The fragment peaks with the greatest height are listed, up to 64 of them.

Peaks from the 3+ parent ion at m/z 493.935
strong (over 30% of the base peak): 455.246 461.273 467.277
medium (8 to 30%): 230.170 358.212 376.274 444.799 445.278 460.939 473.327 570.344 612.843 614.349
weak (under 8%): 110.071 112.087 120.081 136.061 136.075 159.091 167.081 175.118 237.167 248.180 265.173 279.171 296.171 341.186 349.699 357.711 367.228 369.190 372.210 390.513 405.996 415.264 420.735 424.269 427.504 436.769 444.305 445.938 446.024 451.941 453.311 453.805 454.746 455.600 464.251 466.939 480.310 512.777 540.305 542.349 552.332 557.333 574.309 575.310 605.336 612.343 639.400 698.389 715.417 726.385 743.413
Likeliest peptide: [+229.1629]-RGNWPS[+79.9663]PK[+229.1629], probability 99%
Elemental formula: C58[13C]8H105N16[15N]2O18P
Explained intensity: 50%
Bonds covered: 5 of 7
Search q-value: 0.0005
Source protein: Proline-rich coiled-coil 2A (prrc2a, A0A2R8PXX5)
Protein positions: 1913-1920
Taxon: Danio rerio
Neutral mass: 1478.783 Da
Order not shown by the fragments: R1-N3
Assigned peaks:
m/z 112.087: imm R-NH3
m/z 159.091: imm W
m/z 230.170: cleaved tag
m/z 237.167: y2²⁺
m/z 279.171: b3²⁺
m/z 369.190: y4²⁺
m/z 372.210: b4²⁺
m/z 376.274: y1
m/z 420.735: b5²⁺
m/z 455.246: b6-H3PO4²⁺
m/z 461.273: p-H3PO4³⁺
m/z 473.327: y2
m/z 540.305: b3-NH3
m/z 542.349: y3-H3PO4
m/z 557.333: b3
m/z 639.400: y4-H3PO4
m/z 715.417: a4
m/z 726.385: b4-NH3
m/z 743.413: b4

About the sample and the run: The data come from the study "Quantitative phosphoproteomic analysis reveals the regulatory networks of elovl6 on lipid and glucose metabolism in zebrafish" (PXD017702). The sample was taken from Danio rerio. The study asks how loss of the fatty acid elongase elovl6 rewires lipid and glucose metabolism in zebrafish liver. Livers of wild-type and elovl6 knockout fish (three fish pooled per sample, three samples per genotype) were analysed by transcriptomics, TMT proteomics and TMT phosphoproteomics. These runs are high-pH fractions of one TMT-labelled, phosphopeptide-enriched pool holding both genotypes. Conditions of this sample: material: liver; extract: IMAC phosphopeptide enrichment; tmt mix: wild type and elovl6 knockout livers. Proteins were subjected to digestion with trypsin. Instrument: Q Exactive Plus, HCD.